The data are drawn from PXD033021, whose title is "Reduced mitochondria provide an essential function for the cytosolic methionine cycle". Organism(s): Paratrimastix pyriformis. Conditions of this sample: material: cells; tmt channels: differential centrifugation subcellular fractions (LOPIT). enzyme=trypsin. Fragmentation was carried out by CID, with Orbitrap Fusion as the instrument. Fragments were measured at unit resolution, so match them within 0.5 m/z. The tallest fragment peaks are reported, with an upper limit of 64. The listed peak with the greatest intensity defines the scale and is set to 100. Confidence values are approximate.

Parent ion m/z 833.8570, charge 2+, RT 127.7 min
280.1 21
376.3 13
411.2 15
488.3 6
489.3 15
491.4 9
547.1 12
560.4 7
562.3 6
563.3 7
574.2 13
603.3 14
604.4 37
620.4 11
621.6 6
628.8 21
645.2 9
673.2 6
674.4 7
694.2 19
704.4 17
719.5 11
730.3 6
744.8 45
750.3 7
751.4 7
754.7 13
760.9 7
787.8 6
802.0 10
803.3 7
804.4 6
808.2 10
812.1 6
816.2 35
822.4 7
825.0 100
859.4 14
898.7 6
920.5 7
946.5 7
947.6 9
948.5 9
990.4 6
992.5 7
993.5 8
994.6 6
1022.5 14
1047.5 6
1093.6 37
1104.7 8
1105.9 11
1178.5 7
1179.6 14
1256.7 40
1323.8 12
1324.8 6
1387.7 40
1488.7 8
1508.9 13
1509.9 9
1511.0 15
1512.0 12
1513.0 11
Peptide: [+229.1629]-ENAWEYAYMTC[+57.0215], probability 0.99
Error: -0.7 ppm; Share of listed intensity explained: 37%; Bonds covered: 7 of 10; Organism: Paratrimastix pyriformis; Measured neutral mass: 1665.699 Da
Assignments: 280.1 (y2); 411.2 (y3); 574.2 (y4); 645.2 (y5); 730.3 (b4); 808.2 (y6); 825.0 (prec-H2O^2); 859.4 (b5); 1022.5 (b6); 1093.6 (b7); 1256.7 (b8); 1387.7 (b9); 1488.7 (b10)